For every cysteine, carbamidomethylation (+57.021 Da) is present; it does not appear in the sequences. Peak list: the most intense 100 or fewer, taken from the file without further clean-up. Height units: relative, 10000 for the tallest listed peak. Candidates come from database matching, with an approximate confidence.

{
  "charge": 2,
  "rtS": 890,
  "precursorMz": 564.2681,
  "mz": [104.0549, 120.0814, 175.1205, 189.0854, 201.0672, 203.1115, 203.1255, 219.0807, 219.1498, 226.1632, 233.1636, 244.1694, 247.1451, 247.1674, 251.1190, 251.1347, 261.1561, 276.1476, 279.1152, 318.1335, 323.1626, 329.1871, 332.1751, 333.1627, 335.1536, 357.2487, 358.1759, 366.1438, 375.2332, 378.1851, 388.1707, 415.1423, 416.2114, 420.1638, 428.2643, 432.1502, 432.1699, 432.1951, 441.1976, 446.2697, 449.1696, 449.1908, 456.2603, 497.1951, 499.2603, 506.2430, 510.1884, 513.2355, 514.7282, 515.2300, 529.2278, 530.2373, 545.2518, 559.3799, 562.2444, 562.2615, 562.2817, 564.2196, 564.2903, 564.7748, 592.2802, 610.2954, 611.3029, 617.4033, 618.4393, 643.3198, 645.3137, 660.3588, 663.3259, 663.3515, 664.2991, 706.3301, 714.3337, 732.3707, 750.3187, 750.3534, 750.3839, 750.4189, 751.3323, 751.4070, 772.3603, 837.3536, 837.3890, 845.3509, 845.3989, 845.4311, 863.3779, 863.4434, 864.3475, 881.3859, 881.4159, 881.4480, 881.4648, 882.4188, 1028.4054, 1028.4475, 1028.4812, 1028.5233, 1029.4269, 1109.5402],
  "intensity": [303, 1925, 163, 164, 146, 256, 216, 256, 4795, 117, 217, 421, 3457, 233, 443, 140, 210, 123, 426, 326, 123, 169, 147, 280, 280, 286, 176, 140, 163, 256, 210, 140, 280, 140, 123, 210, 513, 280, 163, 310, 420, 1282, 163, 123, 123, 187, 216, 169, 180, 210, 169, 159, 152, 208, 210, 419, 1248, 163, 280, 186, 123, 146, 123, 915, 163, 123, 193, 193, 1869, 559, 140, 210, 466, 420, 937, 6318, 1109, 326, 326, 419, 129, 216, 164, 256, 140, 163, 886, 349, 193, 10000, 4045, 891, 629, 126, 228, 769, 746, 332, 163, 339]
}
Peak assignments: 175.1205 (y1) | 335.1536 (y2) | 449.1908 (y3) | 562.2817 (y4) | 663.3259 (y5) | 750.3534 (y6) | 881.3859 (y7) | 441.1976 (y7(2+)) | 1028.4812 (y8) | 514.7282 (y8(2+)) | 247.1451 (b2) | 378.1851 (b3) | 432.1699 (y3-NH3) | 545.2518 (y4-NH3) | 645.3137 (y5-H2O) | 323.1626 (y5-H2O(2+)) | 863.3779 (y7-H2O) | 432.1951 (y7-H2O(2+)) | 219.1498 (a2) | 189.0854 (internal-ST) | 219.0807 (internal-MS) | 279.1152 (internal-FM) | 416.2114 (internal-STLN) | 104.0549 (M immonium) | 120.0814 (F immonium) | 515.2300 (y8(2+) M+1)
Top hit: VFMSTLNCR
ID confidence: high
Next best: none in contention
PTMs: only the fixed ones | Formula: C47H78N14O14S2 | Precursor mass error: -4.2 ppm | Explained intensity: 60% | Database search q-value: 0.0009 | Species: Penaeus vannamei | Measured neutral mass: 1126.522 Da | Order not shown by the fragments: none

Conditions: Species: Penaeus vannamei. The sample: material: hemolymph. Digestion was done with trypsin. Which instrument? TripleTOF 5600.